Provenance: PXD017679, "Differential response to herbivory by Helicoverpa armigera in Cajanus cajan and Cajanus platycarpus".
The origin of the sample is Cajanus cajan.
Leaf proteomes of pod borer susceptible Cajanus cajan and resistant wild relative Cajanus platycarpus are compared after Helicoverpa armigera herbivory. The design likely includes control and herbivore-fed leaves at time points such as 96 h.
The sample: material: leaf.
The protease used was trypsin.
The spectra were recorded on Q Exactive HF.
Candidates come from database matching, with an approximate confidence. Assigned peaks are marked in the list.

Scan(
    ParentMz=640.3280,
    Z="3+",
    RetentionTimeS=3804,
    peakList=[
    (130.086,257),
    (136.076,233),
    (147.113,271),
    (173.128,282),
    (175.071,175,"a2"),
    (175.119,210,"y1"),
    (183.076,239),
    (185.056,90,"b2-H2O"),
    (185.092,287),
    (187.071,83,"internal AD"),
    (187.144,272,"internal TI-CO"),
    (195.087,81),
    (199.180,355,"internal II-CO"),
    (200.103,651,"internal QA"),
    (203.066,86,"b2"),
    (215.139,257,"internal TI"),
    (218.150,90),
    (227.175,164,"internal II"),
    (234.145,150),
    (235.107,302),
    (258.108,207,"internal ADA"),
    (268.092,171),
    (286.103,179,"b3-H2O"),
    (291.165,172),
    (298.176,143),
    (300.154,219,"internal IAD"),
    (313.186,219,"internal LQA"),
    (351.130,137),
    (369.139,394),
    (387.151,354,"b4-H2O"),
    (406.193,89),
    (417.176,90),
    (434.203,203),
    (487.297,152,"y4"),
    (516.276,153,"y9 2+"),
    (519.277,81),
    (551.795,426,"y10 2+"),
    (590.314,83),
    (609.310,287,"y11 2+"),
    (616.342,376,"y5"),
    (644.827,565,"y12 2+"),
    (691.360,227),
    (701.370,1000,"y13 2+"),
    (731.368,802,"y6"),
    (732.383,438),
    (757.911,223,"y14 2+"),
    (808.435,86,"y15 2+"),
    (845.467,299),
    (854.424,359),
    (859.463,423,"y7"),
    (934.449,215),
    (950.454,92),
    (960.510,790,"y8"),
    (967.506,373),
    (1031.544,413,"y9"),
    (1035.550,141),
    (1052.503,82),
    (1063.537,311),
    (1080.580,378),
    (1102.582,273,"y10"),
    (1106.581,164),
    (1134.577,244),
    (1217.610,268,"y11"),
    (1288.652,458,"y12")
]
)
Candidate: DSTTIIADAATKDELQAR (confidence 0.99)
Share of listed intensity explained: 59%; Bonds covered: 14 of 17; Source protein: RuBisCO large subunit-binding protein subunit alpha (KK1_022195, A0A151TNC7); Location: 370-387; Neutral mass: 1917.962 Da